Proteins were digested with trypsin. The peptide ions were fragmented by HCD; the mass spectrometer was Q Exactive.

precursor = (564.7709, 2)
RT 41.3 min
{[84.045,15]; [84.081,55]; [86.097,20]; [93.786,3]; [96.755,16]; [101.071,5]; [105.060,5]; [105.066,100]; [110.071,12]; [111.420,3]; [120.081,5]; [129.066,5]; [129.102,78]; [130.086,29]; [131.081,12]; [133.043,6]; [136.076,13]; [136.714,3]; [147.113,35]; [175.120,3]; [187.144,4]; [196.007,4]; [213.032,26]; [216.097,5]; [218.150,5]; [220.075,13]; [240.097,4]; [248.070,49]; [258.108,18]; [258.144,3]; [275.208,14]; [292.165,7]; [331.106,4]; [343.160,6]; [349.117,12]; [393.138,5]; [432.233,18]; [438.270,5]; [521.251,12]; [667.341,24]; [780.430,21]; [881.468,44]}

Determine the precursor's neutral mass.
1127.527 Da, which is the difference m/z − 1.00728 multiplied by 2.

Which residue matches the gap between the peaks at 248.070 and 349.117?
Gap of 101.047 observed, consistent with residue mass 101.048 for threonine (T).

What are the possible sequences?
SC[+57.0215]TLNDYKK
Conf.: 0.99
Not ruled out: none in contention

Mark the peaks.
mz,ion
147.113,y1
275.208,y2
438.270,y3
667.341,y5
780.430,y6
881.468,y7
521.251,y8(2+)
248.070,b2
349.117,b3
129.102,y1-18
130.086,y1-17
432.233,y7-18(2+)
331.106,b3-18
220.075,a2
292.165,internal-YK
343.160,internal-LND
393.138,internal-NDY
84.081,imm K-17
86.097,imm L/I
133.043,imm C(cam)
136.076,imm Y

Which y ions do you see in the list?
y1, y2, y3, y5, y6, y7 and y8.